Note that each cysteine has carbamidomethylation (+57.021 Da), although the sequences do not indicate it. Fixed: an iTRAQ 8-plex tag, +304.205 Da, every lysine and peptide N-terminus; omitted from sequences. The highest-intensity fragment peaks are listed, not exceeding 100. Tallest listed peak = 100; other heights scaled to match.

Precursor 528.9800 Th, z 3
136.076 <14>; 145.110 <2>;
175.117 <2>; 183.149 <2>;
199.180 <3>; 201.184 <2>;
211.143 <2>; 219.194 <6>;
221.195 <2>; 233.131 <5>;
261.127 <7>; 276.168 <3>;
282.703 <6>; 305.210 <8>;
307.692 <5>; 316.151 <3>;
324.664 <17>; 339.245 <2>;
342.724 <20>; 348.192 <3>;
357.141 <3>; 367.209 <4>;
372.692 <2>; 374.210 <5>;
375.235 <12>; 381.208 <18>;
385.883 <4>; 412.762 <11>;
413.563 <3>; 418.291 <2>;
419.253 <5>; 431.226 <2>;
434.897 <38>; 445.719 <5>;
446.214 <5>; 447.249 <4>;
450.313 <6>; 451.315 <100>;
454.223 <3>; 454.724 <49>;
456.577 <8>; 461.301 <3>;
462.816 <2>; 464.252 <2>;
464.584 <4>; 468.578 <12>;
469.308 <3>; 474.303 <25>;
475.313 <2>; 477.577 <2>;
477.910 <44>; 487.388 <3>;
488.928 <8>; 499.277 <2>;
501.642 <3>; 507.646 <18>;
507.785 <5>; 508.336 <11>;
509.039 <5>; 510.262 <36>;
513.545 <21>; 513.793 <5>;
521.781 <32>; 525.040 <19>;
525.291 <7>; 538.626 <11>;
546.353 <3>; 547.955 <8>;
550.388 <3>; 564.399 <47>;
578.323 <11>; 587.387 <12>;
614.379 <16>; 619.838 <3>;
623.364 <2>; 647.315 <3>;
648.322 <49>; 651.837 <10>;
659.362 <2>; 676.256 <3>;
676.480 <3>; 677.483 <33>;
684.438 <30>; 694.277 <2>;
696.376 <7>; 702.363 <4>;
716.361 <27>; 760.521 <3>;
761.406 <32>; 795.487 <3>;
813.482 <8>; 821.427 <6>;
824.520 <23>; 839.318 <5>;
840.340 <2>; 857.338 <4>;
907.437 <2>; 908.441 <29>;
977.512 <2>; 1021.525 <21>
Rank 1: NNDIM[Oxidation]LIK, probability 0.99
Modifications: oxidation on M5
Monoisotopic mass: 1583.9166 Da
Error: +1.0 ppm
Intensity explained: 36%
Bonds covered: 6 of 7
Organism: Bos taurus
Measured neutral mass: 1583.918 Da
Interpreted peaks:
y2++ 282.703
cleaved tag 305.210
y3++ 339.245
internal IM[Oxidation]L 374.210
y4++ 412.762
b1 419.253
y1 451.315
y5++ 469.308
precursor-CH4SO+++ 507.646
y2 564.399
b3 648.322
y3 677.483
y4-CH4SO 760.521
b4 761.406
y4 824.520
b5 908.441
b6 1021.525

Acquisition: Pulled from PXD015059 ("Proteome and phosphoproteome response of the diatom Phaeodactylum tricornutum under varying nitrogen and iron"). Species: Phaeodactylum tricornutum. The sample: material: cells. Peptides were generated by digestion with trypsin. Acquisition instrument: LTQ Orbitrap Velos.